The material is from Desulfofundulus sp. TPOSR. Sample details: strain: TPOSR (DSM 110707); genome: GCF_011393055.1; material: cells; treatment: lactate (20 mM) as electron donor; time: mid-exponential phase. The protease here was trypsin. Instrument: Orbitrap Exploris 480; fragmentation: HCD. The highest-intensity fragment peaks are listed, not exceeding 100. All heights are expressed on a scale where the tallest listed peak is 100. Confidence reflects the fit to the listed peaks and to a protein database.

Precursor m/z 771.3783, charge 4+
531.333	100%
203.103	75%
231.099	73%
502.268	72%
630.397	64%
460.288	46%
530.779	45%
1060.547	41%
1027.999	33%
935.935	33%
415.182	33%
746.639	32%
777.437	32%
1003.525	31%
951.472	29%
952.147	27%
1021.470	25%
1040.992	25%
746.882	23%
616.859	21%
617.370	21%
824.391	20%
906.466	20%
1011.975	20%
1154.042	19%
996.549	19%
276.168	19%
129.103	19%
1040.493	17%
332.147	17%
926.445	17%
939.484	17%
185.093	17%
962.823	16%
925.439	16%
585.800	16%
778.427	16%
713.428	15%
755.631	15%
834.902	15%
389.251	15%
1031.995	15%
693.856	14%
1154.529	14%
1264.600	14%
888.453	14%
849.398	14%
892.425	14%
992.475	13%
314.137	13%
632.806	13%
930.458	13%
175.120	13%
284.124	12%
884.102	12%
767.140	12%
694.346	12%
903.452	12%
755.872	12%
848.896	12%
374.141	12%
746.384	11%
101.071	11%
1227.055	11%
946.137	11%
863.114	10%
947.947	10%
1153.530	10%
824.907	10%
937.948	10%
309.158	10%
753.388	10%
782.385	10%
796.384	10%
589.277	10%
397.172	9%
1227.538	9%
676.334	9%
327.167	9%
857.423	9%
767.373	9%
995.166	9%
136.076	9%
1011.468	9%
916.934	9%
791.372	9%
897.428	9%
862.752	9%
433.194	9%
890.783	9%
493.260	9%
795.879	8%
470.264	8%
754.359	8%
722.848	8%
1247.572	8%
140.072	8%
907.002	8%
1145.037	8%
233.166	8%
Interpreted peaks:
m/z 101.071: imm Q
m/z 136.076: imm Y
m/z 175.120: y1
m/z 203.103: a2
m/z 231.099: b2
m/z 276.168: y2
m/z 284.124: internal GPE
m/z 309.158: internal PTQ-H2O
m/z 314.137: b3-H2O
m/z 327.167: internal PTQ
m/z 332.147: b3
m/z 374.141: internal PEM(+15.99)
m/z 389.251: y3
m/z 415.182: b4-H2O
m/z 433.194: b4
m/z 460.288: y4
m/z 493.260: y9-H2O++
m/z 502.268: y9++
m/z 530.779: y10++
m/z 531.333: y5
m/z 585.800: y11-H2O++
m/z 589.277: internal PYGRD
m/z 630.397: y6
m/z 676.334: internal PEKTGY
m/z 693.856: y13++
m/z 713.428: y7-CH4SO
m/z 767.373: b14++
m/z 777.437: y7
m/z 848.896: b15++
m/z 849.398: b15++ isotope
m/z 884.102: y24+++
m/z 888.453: y8-H2O
m/z 897.428: b16++
m/z 906.466: y8
m/z 947.947: b17++
m/z 951.472: y26+++
m/z 996.549: y10-CH4SO
m/z 1003.525: y9
m/z 1011.975: b18++
m/z 1021.470: b9
m/z 1040.493: b19++
m/z 1040.992: b19++ isotope
m/z 1060.547: y10
m/z 1145.037: b21-NH3++
m/z 1153.530: b21++
m/z 1227.055: b22++
m/z 1247.572: b11
Possible peptides:
#1 TETTPYGRDPEKTGYPTQGPEM(+15.99)VAAITR | 99%
Precursor error: +4.1 ppm
Bond coverage: 19 of 27
Neutral mass: 3081.484 Da